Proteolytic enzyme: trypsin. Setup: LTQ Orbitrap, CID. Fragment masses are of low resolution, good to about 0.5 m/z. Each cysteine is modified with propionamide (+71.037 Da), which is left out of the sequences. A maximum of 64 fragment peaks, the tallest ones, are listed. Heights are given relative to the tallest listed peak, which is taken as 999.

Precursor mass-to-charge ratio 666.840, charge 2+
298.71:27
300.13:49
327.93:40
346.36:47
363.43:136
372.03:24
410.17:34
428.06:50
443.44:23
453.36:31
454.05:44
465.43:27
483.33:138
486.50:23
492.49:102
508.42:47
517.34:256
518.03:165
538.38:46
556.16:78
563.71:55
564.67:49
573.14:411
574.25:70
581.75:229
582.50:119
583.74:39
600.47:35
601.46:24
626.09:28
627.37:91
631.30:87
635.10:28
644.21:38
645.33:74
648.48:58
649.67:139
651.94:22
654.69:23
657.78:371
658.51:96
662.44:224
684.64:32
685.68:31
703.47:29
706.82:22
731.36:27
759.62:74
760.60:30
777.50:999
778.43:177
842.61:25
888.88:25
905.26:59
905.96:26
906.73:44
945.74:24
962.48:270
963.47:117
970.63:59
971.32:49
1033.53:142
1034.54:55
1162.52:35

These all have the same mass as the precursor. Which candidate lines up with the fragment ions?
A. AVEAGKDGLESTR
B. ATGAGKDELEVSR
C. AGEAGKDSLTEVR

The answer is A. Matched b and y ions stand at 16 for A, 3 for B and 4 for C.

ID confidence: firm
Peak labels:
300.13: b3
346.36: y3-NH3
363.43: y3
410.17: b5-H2O
492.49: y4
517.34: y10²⁺
538.38: b6-H2O
573.14: y11-H2O²⁺
581.75: y11²⁺
631.30: y12²⁺
645.33: y6-NH3
657.78: p-H2O²⁺
662.44: y6
777.50: y7
778.43: y7 13C
962.48: y9
963.47: y9 13C
970.63: b10
1033.53: y10
1034.54: y10 13C
1162.52: y11